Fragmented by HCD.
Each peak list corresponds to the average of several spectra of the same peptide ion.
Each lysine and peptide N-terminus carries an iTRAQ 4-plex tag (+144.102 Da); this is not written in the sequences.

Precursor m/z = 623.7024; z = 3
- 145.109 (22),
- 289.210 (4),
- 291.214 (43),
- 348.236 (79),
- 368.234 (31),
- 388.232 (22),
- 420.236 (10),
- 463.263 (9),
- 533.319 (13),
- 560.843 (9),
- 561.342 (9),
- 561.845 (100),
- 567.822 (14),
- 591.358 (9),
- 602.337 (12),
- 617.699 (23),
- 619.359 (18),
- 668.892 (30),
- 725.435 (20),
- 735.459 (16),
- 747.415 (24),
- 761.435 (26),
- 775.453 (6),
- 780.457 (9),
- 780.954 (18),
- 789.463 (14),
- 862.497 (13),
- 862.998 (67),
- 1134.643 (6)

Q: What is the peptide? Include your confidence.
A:
1. FQIVDKDKDGK (confidence 0.99)

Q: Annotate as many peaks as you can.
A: {"tag ion": 145.109, "y(1)": 291.214, "y(2)": 348.236, "y(4)^2+": 368.234, "int(DK)": 388.232, "b(2)": 420.236, "y(3)": 463.263, "b(3)": 533.319, "y(6)^2+": 561.845, "b(7)^2+": 567.822, "precursor-H2O^3+": 617.699, "y(7)^2+": 619.359, "y(8)^2+": 668.892, "y(9)^2+": 725.435, "y(4)": 735.459, "b(5)": 747.415, "b(9)^2+": 761.435, "int(DKDK)": 775.453, "y(10)-H2O^2+": 780.457, "y(10)^2+": 789.463, "b(7)": 1134.643}